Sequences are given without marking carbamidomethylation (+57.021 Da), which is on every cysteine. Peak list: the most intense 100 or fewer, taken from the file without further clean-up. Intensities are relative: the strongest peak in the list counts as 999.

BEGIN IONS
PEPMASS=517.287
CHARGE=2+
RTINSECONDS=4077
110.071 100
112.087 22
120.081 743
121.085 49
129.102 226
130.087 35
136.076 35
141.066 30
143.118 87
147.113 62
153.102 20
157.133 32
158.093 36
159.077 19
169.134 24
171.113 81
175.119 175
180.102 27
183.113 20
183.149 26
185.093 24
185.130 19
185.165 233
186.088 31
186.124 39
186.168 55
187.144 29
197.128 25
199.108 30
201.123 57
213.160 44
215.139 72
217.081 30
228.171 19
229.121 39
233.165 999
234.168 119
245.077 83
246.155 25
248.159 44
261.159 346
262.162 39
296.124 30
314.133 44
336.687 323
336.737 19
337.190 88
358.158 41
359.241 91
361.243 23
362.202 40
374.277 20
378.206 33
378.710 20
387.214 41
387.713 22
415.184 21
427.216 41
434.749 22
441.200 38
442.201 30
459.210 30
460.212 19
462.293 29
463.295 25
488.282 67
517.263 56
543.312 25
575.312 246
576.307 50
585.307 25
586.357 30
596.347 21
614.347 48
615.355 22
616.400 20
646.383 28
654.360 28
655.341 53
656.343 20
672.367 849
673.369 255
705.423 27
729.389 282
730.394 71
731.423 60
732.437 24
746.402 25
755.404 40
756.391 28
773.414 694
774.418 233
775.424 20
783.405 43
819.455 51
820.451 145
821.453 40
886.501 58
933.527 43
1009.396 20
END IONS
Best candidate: FITPSELAR (very strong, 99%)
Modified residues: none; Molecular formula: C47H76N12O14; Calculated monoisotopic mass: 1032.5604 Da; Share of listed intensity explained: 69%; Precursor neutral mass: 1032.559 Da; Order taken from the database: none
Identified fragments:
175.119,y(1) +R
246.155,y(2) +A
359.241,y(3) +L
488.282,y(4) +E
575.312,y(5) +S
672.367,y(6) +P
336.687,y(6)++
773.414,y(7) +T
387.214,y(7)++
886.501,y(8) +I
261.159,b(2) +FI
158.093,y(1)-NH3
654.360,y(6)-H2O
655.341,y(6)-NH3
755.404,y(7)-H2O
756.391,y(7)-NH3
378.206,y(7)-H2O++
434.749,y(8)-H2O++
233.165,a(2)
157.133,internal LA-CO
171.113,internal TP-CO
185.093,internal PS
185.130,internal LA
187.144,internal IT-CO
197.128,internal IT-H2O
199.108,internal TP
215.139,internal IT
217.081,internal SE
296.124,internal PSE-H2O
314.133,internal PSE
415.184,internal TPSE
427.216,internal PSEL
112.087,imm R-NH3
120.081,imm F
121.085,imm F isotope
234.168,a(2) isotope
262.162,b(2) isotope
337.190,y(6)++ isotope
378.710,y(7)-H2O++ isotope
387.713,y(7)++ isotope
656.343,y(6)-NH3 isotope
673.369,y(6) isotope
774.418,y(7) isotope
775.424,y(7) 2nd isotope

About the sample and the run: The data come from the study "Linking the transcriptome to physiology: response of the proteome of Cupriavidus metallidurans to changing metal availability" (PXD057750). Species of origin: Cupriavidus metallidurans CH34. Sample details: medium: Tris-buffered mineral salt medium with sodium gluconate. The peptides come from proteins digested with trypsin. Run on Orbitrap Exploris 480, fragmented with HCD.